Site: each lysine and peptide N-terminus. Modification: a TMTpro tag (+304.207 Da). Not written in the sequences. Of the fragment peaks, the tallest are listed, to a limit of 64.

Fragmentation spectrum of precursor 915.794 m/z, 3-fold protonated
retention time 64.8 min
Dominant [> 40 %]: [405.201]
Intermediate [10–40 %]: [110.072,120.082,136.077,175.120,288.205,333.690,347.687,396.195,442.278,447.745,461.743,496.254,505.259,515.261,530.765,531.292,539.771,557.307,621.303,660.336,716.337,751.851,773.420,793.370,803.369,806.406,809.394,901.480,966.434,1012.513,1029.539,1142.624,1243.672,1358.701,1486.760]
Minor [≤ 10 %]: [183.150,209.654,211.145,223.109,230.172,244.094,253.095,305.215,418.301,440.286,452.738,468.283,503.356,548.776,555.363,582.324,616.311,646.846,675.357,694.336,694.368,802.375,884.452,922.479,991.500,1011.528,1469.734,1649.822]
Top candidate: HN(+0.98)HDLSSYQDTIQQLENELR
Confidence: 99%
Could also be: none
Modified residues: deamidation on N2 | Formula: C110[13C]7H182N32[15N]2O42 | Theoretical neutral mass: 2744.3326 Da | Explained intensity: 74% | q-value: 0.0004 | From protein: Neurofilament medium polypeptide (Nefm, P08553) | Protein positions: 350-369 | Organism: Mus musculus | Measured neutral mass: 2744.360 Da
Peaks accounted for:
y1	175.120
y2	288.205
y4	531.292
y5	660.336
y6	773.420
y7	901.480
y8	1029.539
y9	1142.624
y10	1243.672
y11	1358.701
y12	1486.760
y13	1649.822
b1	442.278
b2	557.307
b3	694.368
b3^2+	347.687
b4	809.394
b4^2+	405.201
b5	922.479
b5^2+	461.743
b6^2+	505.259
b7^2+	548.776
b9^2+	694.336
b10^2+	751.851
b11^2+	802.375
y7-NH3	884.452
y8-H2O	1011.528
y8-NH3	1012.513
y12-NH3	1469.734
b4-H2O^2+	396.195
b5-H2O^2+	452.738
b6-H2O	991.500
b6-H2O^2+	496.254
b7-H2O^2+	539.771
b8-H2O^2+	621.303
b11-H2O^2+	793.370
int QD	244.094
int N(+0.98)H	253.095
imm. H	110.072
imm. Y	136.077
whole tag	305.215

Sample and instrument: Sampled organism(s): Mus musculus. Sample conditions: material: whole brain. Protein cleavage by trypsin. Precursors were fragmented using HCD; instrument: Q Exactive HF-X.